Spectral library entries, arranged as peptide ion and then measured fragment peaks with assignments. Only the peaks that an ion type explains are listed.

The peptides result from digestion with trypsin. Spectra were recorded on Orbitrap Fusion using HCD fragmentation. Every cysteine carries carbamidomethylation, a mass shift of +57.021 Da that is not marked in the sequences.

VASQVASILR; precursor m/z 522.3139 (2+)
143.118 | 46 a_2; 159.076 | 5 int. AS; 171.113 | 53 b_2; 175.119 | 18 y_1; 198.087 | 6 int. SQ-H2O; 200.139 | 4 int. QV-CO
201.123 | 6 int. SI; 216.098 | 45 int. SQ; 228.134 | 4 int. QV; 258.145 | 10 b_3; 271.177 | 4 y_2-NH3; 287.135 | 8 int. ASQ
288.203 | 21 y_2; 315.167 | 9 int. SQV; 368.191 | 10 b_4-H2O; 384.740 | 9 y_7-H2O²⁺; 386.203 | 12 b_4; 401.286 | 4 y_3
428.255 | 8 y_8-H2O²⁺; 428.749 | 7 y_8-NH3²⁺; 463.772 | 5 y_9-H2O²⁺; 488.319 | 25 y_4; 513.308 | 7 p-H2O²⁺; 559.356 | 100 y_5
658.424 | 78 y_6; 769.457 | 7 y_7-NH3; 786.482 | 23 y_7; 856.489 | 6 y_8-NH3; 873.514 | 71 y_8; 927.530 | 5 y_9-NH3
944.552 | 26 y_9
Assignment confidence: secure

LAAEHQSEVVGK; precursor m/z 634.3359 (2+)
129.102 | 50 y_1-H2O; 130.086 | 17 y_1-NH3; 147.113 | 36 y_1; 157.133 | 19 a_2; 185.128 | 32 b_2; 186.123 | 24 y_2-H2O
201.087 | 10 int. AE; 204.134 | 100 y_2; 256.166 | 23 b_3; 303.202 | 32 y_3; 338.145 | 12 int. AEH; 442.235 | 26 y_8²⁺
497.751 | 13 y_9-H2O²⁺; 498.246 | 11 y_9-NH3²⁺; 506.756 | 17 y_9²⁺; 522.264 | 14 b_5; 542.274 | 61 y_10²⁺; 577.791 | 33 y_11²⁺
578.294 | 35 y_11²⁺ isotope; 618.347 | 33 y_6; 650.328 | 12 b_6; 746.404 | 20 y_7; 866.399 | 25 b_8; 883.461 | 32 y_8
965.469 | 50 b_9; 1064.538 | 23 b_10; 1083.538 | 15 y_10
Assignment confidence: secure